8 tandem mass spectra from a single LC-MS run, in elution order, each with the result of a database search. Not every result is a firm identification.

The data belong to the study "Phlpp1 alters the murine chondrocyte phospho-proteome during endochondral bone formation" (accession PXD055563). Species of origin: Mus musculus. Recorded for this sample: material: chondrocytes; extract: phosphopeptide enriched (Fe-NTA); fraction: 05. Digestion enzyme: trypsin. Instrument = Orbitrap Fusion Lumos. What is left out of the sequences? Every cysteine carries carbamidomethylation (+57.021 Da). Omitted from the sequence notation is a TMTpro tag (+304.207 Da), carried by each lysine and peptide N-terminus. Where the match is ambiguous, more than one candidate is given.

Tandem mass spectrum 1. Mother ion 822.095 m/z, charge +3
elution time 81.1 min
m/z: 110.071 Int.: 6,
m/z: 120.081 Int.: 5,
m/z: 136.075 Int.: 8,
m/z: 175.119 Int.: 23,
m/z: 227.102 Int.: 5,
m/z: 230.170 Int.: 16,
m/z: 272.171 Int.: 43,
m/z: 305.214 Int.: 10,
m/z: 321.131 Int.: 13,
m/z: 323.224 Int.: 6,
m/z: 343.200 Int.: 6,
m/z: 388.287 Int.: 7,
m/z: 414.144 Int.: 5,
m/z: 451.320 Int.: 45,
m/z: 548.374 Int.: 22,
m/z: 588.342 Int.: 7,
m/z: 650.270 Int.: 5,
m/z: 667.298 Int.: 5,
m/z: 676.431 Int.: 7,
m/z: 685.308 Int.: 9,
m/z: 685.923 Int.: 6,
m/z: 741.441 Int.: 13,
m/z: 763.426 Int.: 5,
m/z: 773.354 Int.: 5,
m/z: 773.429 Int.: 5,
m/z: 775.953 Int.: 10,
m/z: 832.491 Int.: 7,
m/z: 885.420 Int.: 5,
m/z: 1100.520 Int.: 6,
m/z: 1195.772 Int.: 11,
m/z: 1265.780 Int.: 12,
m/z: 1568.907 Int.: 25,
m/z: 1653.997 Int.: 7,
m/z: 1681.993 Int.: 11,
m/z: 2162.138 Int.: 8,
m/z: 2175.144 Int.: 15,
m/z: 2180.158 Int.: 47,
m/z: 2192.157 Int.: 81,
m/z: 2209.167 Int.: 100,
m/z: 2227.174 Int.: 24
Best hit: GSRPPLILQSQSLPCSS(+79.97)PR
Confidence in the match: 0.80
Could also be: GSRPPLILQSQSLPCS(+79.97)SPR, 0.10
These differ only in where the modification sits.
Ion assignments (best match): 175.119 -> y1 | 272.171 -> y2 | 305.214 -> tag ion | 343.200 -> b4-NH3++ | 588.342 -> b3-NH3 | 685.308 -> y6-H3PO4 | 741.441 -> b11++ | 775.953 -> b12-H2O++ | 832.491 -> b13-H2O++ | 885.420 -> y8-H3PO4 | 1100.520 -> y10-H3PO4 | 1568.907 -> b12 | 1653.997 -> a13 | 1681.993 -> b13

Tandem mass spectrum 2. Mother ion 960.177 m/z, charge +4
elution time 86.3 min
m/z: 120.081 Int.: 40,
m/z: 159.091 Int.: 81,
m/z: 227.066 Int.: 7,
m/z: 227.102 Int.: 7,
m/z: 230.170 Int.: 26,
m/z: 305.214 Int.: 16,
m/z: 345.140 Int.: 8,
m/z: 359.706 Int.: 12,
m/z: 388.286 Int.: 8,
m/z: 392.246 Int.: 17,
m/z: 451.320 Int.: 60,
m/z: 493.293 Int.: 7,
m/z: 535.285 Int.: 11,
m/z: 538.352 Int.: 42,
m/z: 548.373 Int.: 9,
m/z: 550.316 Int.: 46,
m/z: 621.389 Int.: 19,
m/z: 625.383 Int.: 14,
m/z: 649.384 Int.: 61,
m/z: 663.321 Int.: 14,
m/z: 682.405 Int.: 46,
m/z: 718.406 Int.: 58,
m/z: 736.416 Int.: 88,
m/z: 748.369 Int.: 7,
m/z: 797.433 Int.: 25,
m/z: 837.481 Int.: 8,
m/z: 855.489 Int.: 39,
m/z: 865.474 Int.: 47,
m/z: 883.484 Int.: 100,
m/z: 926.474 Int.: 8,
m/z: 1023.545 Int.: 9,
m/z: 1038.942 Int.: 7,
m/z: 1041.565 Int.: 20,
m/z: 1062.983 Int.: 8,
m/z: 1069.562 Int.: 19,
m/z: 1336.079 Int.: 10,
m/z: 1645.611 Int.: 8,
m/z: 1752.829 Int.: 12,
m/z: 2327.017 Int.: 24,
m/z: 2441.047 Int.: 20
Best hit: STGVSFWTQDSDENEQERQS(+79.97)DTEDGSSK
Confidence in the match: 0.60
Could also be: STGVSFWTQDSDENEQERQSDT(+79.97)EDGSSK, 0.35
These differ only in where the modification sits.
Ion assignments (best match): 120.081 -> immonium F | 159.091 -> immonium W | 305.214 -> tag ion | 345.140 -> internal-TQD | 392.246 -> b1 | 451.320 -> y1 | 493.293 -> b2 | 538.352 -> y2 | 550.316 -> b3 | 621.389 -> a4 | 625.383 -> y3 | 649.384 -> b4 | 682.405 -> y4 | 718.406 -> b5-H2O | 736.416 -> b5 | 748.369 -> y11-H3PO4++ | 797.433 -> y5 | 855.489 -> a6 | 865.474 -> b6-H2O | 883.484 -> b6 | 926.474 -> y6 | 1038.942 -> y15-NH3++ | 1041.565 -> a7 | 1062.983 -> y16-H3PO4++ | 1069.562 -> b7 | 1336.079 -> y21-H3PO4++ | 1752.829 -> y13-H3PO4 | 2327.017 -> y18-H3PO4

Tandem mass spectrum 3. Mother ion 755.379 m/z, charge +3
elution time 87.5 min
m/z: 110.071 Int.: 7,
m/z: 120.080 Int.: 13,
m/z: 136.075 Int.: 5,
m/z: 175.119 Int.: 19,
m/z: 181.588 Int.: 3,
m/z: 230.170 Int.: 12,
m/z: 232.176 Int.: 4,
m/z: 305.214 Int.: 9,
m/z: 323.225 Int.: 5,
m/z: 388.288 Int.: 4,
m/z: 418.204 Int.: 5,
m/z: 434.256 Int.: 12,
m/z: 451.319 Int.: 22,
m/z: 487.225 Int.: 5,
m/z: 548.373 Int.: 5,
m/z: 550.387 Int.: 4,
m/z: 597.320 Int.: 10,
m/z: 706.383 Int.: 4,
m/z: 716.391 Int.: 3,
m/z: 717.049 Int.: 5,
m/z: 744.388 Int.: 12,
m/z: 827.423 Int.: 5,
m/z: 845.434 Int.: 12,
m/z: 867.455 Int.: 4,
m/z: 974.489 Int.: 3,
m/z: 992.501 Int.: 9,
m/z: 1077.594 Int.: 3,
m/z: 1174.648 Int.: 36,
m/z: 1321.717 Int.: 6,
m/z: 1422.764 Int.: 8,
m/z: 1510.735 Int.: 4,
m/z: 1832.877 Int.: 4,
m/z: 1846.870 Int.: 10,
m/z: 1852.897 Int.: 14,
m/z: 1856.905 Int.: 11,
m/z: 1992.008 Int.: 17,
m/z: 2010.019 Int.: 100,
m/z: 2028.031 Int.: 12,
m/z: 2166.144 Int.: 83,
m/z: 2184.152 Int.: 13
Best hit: EYFTFPASKS(+79.97)QDR
Confidence in the match: 0.90
Could also be: EYFTFPAS(+79.97)KSQDR, 0.05
These differ only in where the modification sits.
Ion assignments (best match): 120.080 -> immonium F | 136.075 -> immonium Y | 175.119 -> y1 | 305.214 -> tag ion | 418.204 -> y3 | 434.256 -> b1 | 487.225 -> y4-H3PO4 | 597.320 -> b2 | 716.391 -> a3 | 744.388 -> b3 | 827.423 -> b4-H2O | 845.434 -> b4 | 974.489 -> b5-H2O | 992.501 -> b5 | 1077.594 -> y7-H3PO4 | 1174.648 -> y8-H3PO4 | 1321.717 -> y9-H3PO4 | 1422.764 -> y10-H3PO4

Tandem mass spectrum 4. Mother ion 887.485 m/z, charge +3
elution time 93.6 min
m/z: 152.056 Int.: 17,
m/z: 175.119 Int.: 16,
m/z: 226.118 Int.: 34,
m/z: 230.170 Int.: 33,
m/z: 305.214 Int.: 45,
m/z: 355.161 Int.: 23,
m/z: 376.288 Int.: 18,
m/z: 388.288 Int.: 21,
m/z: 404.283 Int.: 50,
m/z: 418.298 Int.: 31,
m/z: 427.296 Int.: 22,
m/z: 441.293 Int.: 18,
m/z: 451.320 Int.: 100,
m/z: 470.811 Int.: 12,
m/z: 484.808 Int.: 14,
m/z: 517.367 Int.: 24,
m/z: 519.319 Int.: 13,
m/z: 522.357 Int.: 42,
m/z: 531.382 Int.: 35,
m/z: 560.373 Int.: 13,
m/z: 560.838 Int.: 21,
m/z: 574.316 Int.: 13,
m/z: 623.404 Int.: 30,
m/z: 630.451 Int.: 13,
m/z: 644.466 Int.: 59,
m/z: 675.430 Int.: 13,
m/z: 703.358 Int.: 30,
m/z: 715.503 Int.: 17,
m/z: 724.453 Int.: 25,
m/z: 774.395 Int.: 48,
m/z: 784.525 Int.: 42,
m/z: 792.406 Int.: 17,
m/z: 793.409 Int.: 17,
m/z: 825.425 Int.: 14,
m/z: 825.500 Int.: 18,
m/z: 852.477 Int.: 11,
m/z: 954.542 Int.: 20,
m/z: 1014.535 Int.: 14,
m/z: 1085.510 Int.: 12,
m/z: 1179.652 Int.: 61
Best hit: ILIAS(+79.97)PSSTQVPQETTTAK
Confidence in the match: 0.98
Ion assignments: 226.118 -> internal-PQ | 305.214 -> tag ion | 355.161 -> internal-PQE | 418.298 -> b1 | 451.320 -> y1 | 522.357 -> y2 | 531.382 -> b2 | 623.404 -> y3 | 644.466 -> b3 | 715.503 -> b4 | 724.453 -> y4 | 784.525 -> b5-H3PO4 | 825.500 -> y5 | 954.542 -> y6 | 1179.652 -> y8

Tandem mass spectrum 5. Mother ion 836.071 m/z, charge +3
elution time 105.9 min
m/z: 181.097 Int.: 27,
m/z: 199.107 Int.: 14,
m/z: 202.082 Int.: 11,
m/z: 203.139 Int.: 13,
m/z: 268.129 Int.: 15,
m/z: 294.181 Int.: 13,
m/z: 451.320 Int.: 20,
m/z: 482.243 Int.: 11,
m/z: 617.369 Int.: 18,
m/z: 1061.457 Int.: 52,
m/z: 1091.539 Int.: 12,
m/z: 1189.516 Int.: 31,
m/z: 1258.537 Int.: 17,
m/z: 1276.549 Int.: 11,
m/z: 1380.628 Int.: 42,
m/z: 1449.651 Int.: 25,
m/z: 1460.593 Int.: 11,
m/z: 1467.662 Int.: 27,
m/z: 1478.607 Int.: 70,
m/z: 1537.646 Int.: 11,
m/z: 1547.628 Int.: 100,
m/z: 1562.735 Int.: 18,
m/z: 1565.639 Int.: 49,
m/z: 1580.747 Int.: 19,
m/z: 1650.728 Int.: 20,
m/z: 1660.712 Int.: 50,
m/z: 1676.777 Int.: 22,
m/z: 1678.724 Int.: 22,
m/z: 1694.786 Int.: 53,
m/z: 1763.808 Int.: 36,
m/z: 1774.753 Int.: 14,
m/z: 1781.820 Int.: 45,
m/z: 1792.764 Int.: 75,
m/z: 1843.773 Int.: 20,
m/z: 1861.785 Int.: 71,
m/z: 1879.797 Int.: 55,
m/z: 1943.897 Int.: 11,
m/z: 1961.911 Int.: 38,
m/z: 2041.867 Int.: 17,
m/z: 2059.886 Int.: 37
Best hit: RSSSS(+79.97)GDQSSDSLNSPTLLAL
Confidence in the match: 0.40
Could also be: RSSS(+79.97)SGDQSSDSLNSPTLLAL, 0.20; RSS(+79.97)SSGDQSSDSLNSPTLLAL, 0.15; RS(+79.97)SSSGDQSSDSLNSPTLLAL, 0.15
These differ only in where the modification sits.
Ion assignments (best match): 181.097 -> internal-PT-H2O | 199.107 -> internal-PT | 202.082 -> internal-NS | 203.139 -> y2 | 482.243 -> b7-H3PO4++ | 617.369 -> b3-H2O | 1061.457 -> b7 | 1091.539 -> b8-H3PO4 | 1189.516 -> b8 | 1258.537 -> b9-H2O | 1276.549 -> b9 | 1380.628 -> b11-H3PO4 | 1460.593 -> b11-H2O | 1467.662 -> b12-H3PO4 | 1478.607 -> b11 | 1537.646 -> a12 | 1547.628 -> b12-H2O | 1565.639 -> b12 | 1580.747 -> b13-H3PO4 | 1650.728 -> a13 | 1660.712 -> b13-H2O | 1678.724 -> b13 | 1694.786 -> b14-H3PO4 | 1774.753 -> b14-H2O | 1781.820 -> b15-H3PO4 | 1792.764 -> b14 | 1861.785 -> b15-H2O | 1879.797 -> b15 | 2059.886 -> b17-H2O

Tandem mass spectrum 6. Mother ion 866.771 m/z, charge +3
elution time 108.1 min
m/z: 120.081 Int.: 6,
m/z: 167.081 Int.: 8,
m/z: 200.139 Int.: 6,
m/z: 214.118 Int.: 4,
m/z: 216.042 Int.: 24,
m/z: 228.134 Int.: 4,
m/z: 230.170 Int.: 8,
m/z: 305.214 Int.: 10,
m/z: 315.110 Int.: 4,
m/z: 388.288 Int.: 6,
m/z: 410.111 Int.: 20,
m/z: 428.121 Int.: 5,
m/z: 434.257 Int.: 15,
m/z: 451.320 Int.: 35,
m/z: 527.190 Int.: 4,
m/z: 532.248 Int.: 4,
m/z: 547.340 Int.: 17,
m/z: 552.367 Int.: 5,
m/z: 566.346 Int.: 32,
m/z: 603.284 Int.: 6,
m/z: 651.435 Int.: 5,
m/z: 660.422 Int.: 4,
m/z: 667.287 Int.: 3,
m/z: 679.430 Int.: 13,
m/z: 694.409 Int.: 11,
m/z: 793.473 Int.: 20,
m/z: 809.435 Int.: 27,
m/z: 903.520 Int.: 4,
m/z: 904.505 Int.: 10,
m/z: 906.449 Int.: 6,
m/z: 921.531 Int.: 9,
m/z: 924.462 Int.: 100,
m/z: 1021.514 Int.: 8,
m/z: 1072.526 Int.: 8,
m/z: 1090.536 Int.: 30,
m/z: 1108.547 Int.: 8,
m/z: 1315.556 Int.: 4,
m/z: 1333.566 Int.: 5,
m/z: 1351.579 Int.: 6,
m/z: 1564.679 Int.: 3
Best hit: ELFDDPSY(+79.97)VNIQNLDK
Confidence in the match: 0.90
Could also be: ELFDDPS(+79.97)YVNIQNLDK, 0.05
These differ only in where the modification sits.
Ion assignments (best match): 120.081 -> immonium F | 200.139 -> internal-NI-CO | 214.118 -> internal-VN | 216.042 -> immonium Y(ph) | 228.134 -> internal-NI | 305.214 -> tag ion | 410.111 -> internal-PSY(+79.97)-H2O | 428.121 -> internal-PSY(+79.97) | 434.257 -> b1 | 451.320 -> y1 | 527.190 -> internal-PSY(+79.97)V | 547.340 -> b2 | 566.346 -> y2 | 679.430 -> y3 | 694.409 -> b3 | 793.473 -> y4 | 809.435 -> b4 | 903.520 -> y5-H2O | 904.505 -> y5-NH3 | 906.449 -> b5-H2O | 921.531 -> y5 | 924.462 -> b5 | 1021.514 -> b6 | 1090.536 -> b7-H2O | 1108.547 -> b7 | 1333.566 -> b8-H2O | 1351.579 -> b8 | 1564.679 -> b10

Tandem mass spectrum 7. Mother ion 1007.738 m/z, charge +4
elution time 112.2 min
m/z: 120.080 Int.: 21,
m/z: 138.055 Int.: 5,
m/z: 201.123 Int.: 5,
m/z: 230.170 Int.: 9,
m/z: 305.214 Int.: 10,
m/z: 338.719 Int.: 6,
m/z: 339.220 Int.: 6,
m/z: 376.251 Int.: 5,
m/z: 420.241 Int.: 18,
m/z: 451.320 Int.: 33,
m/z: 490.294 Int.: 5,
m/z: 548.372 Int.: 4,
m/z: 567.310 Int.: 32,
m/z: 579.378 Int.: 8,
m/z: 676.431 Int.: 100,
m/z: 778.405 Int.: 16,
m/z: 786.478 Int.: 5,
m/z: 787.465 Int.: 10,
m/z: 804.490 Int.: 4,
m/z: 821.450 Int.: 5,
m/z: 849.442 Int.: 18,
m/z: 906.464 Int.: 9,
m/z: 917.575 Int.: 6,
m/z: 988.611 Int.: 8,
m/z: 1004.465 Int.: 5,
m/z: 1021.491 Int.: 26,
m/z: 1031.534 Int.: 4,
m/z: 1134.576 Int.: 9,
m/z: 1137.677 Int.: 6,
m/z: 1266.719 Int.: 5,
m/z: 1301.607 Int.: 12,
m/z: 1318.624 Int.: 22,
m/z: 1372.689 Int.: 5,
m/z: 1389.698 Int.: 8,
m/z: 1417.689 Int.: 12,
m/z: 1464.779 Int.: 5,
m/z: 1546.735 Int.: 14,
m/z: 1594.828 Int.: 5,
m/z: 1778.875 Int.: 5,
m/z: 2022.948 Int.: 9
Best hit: DFPNAGDLS(+79.97)DVEFDSSLSNTSGAESLALQPQK
Confidence in the match: 0.95
Ion assignments: 120.080 -> immonium F | 201.123 -> internal-SL | 305.214 -> tag ion | 338.719 -> y3++ | 420.241 -> b1 | 451.320 -> y1 | 567.310 -> b2 | 579.378 -> y2 | 676.431 -> y3 | 778.405 -> b4 | 786.478 -> y4-H2O | 787.465 -> y4-NH3 | 804.490 -> y4 | 821.450 -> a5 | 849.442 -> b5 | 906.464 -> b6 | 917.575 -> y5 | 988.611 -> y6 | 1004.465 -> b7-NH3 | 1021.491 -> b7 | 1134.576 -> b8 | 1318.624 -> b10-H3PO4 | 1417.689 -> b11-H3PO4 | 1546.735 -> b12-H3PO4

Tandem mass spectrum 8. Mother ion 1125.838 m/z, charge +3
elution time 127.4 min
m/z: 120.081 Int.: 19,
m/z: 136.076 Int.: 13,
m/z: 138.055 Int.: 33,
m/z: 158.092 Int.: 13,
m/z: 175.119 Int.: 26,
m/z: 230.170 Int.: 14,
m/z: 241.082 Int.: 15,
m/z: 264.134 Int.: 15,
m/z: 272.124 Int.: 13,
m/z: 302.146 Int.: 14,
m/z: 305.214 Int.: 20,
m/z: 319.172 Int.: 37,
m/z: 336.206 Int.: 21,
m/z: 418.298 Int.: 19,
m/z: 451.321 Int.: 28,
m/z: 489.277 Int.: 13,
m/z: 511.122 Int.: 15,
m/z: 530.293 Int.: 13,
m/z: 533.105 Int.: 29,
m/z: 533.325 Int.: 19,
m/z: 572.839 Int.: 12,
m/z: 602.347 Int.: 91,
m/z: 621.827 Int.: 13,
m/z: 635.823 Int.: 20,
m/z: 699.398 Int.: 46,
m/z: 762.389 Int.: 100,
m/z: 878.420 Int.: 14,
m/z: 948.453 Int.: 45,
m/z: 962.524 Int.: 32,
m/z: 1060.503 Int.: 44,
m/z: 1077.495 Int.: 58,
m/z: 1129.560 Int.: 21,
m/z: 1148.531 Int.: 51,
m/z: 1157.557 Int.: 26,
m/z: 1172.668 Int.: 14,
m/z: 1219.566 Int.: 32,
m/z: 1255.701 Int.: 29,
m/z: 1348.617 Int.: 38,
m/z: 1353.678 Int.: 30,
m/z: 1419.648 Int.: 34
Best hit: LDS(+79.97)PPPS(+79.97)PITEASEAAEAAEADSWAVSGR
Confidence in the match: 0.98
Ion assignments: 158.092 -> y1-NH3 | 175.119 -> y1 | 272.124 -> internal-EAA | 302.146 -> y3-NH3 | 305.214 -> tag ion | 319.172 -> y3 | 418.298 -> b1 | 489.277 -> y5 | 533.325 -> b2 | 602.347 -> b3-H3PO4 | 699.398 -> b4-H3PO4 | 762.389 -> y7 | 948.453 -> y9 | 1060.503 -> b7-H3PO4 | 1077.495 -> y10 | 1148.531 -> y11 | 1157.557 -> b8-H3PO4 | 1219.566 -> y12 | 1348.617 -> y13 | 1419.648 -> y14